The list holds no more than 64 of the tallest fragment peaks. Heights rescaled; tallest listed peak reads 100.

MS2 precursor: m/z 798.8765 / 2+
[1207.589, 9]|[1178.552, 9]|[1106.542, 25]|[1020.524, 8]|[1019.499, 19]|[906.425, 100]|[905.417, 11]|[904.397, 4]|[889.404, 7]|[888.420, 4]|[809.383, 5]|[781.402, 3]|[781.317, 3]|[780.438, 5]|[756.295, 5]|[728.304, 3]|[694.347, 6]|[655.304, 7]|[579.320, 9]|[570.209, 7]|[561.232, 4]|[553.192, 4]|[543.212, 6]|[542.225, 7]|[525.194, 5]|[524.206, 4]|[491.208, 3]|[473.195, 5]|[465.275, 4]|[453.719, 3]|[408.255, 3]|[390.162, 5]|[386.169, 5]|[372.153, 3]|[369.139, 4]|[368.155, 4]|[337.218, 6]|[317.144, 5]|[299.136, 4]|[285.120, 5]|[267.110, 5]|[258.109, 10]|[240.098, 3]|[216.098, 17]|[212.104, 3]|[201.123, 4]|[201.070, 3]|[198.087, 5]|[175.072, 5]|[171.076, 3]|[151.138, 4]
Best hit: SSTNTSLPDDNGAWK(+4)
Estimated confidence: 99%
Other contenders: n/a
Modified residues: a SILAC label on K15
Mass error: +1.2 ppm
Explained intensity: 62%
Cleavages seen: 10 of 14
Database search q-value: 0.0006
From protein: NK-tumor recognition protein (NKTR, P30414)
Position in protein: 935-949
Precursor neutral mass: 1595.738 Da
Fragment annotation:
151.138  y(1)+
337.218  y(2)+
408.255  y(3)+
465.275  y(4)+
579.320  y(5)+
694.347  y(6)+
906.425  y(8)+
453.719  y(8)++
1106.542  y(10)+
1207.589  y(11)+
175.072  b(2)+
390.162  b(4)+
491.208  b(5)+
888.420  y(8)-H2O+
889.404  y(8)-NH3+
258.109  b(3)-H2O+
372.153  b(4)-H2O+
473.195  b(5)-H2O+
198.087  int. TN-H2O
201.123  int. SL
216.098  int. TN
299.136  int. TNT-H2O
317.144  int. TNT

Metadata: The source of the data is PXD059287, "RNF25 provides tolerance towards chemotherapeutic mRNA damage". Sample source (organism): Homo sapiens. Sample conditions: strain: HAP1; material: cells; dose: 5 µM; time: 4 hours; extract: diGly (ubiquitin remnant) peptide enrichment. Protease: trypsin. MS/MS on Q Exactive Plus, fragmentation by HCD.